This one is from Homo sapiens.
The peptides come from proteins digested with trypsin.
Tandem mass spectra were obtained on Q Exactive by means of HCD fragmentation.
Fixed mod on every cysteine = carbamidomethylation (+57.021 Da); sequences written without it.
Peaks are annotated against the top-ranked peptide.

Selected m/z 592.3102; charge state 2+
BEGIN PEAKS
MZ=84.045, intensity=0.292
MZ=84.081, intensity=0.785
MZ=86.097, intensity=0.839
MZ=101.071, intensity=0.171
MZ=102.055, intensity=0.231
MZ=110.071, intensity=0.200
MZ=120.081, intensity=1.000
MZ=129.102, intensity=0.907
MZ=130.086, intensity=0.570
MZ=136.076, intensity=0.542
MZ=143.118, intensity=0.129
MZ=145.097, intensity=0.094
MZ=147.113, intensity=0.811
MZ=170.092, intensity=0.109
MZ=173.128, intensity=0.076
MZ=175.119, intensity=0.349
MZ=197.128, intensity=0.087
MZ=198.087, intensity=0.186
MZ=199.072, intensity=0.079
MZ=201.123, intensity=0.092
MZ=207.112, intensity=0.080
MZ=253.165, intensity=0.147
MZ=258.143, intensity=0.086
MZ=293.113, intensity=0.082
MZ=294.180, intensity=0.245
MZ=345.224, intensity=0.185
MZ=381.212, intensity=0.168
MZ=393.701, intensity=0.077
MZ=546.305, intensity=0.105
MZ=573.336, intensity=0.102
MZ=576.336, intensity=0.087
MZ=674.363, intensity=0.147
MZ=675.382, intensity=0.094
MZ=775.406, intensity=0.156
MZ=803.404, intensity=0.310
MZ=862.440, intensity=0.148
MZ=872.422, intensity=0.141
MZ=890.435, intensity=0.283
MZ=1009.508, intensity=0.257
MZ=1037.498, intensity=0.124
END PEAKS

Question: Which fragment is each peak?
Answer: 120.081 is Imm-F; 129.102 is y1-H2O; 86.097 is Imm-L/I; 147.113 is y1; 84.081 is Imm-K-NH3; 130.086 is y1-NH3; 803.404 is b6; 84.045 is Imm-E-H2O; 890.435 is b7; 1009.508 is a8; 294.180 is y2; 102.055 is Imm-E; 101.071 is Imm-Q; 381.212 is y3; 775.406 is a6; 862.440 is a7; 253.165 is b2-NH3; 674.363 is b5; 872.422 is b7-H2O; 1037.498 is b8; 546.305 is b4

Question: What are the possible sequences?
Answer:
1. LREFQESFK [0.99]

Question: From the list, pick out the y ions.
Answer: y1, y2 and y3.

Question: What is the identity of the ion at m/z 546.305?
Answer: m/z 546.305, ion b4, the first 4 residues (LREF), charge 1+.